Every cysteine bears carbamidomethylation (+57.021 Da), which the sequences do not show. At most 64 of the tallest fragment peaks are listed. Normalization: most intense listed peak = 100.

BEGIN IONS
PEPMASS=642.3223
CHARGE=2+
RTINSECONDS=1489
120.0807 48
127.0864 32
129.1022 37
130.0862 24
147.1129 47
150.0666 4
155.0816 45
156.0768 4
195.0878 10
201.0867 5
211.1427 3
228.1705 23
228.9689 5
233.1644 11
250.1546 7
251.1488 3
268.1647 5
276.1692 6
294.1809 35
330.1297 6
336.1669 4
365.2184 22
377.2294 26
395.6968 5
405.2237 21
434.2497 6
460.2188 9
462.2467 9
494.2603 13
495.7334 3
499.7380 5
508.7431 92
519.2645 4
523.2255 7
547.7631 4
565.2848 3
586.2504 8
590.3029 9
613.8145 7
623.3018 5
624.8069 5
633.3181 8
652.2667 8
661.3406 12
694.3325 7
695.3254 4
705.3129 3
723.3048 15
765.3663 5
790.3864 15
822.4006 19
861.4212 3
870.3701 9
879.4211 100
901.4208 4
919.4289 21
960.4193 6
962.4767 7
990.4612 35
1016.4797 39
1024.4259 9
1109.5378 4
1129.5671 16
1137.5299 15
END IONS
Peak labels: 147.1129 y1; 294.1809 y2; 365.2184 y3; 494.2603 y4; 623.3018 y5; 694.3325 y6; 822.4006 y8; 879.4211 y9; 1016.4797 y10; 508.7431 y10 2+; 1129.5671 y11; 565.2848 y11 2+; 613.8145 y12 2+; 155.0816 b2; 268.1647 b3; 405.2237 b4; 462.2467 b5; 519.2645 b6; 590.3029 b7; 661.3406 b8; 790.3864 b9; 395.6968 b9 2+; 919.4289 b10; 460.2188 b10 2+; 990.4612 b11; 495.7334 b11 2+; 1137.5299 b12; 129.1022 y1-H2O; 130.0862 y1-NH3; 276.1692 y2-H2O; 499.7380 y10-H2O 2+; 250.1546 b3-H2O; 901.4208 b10-H2O; 127.0864 a2; 377.2294 a4; 434.2497 a5; 1109.5378 a12; 633.3181 prec-H2O 2+; 195.0878 HG internal; 201.0867 AE internal; 211.1427 PL internal; 251.1488 LH internal; 330.1297 AEE internal; 120.0807 imm. F
Possible sequences: {"GPLHGGAAEEAFK": 0.99}
PTMs: none; Chemical formula: C57H86N16O18; Calculated monoisotopic mass: 1282.6306 Da; Bond coverage: 12 of 12; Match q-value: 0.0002; Measured neutral mass: 1282.630 Da

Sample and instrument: Sample conditions: organism: Metallosphaera javensis and Candidatus Micrarchaeota ARM-1; material: whole cells; treatment: co-culture with symbiont ARM-1. The proteins had been digested by trypsin. The fragmentation method was HCD, and the measurements were made on Orbitrap Exploris 480.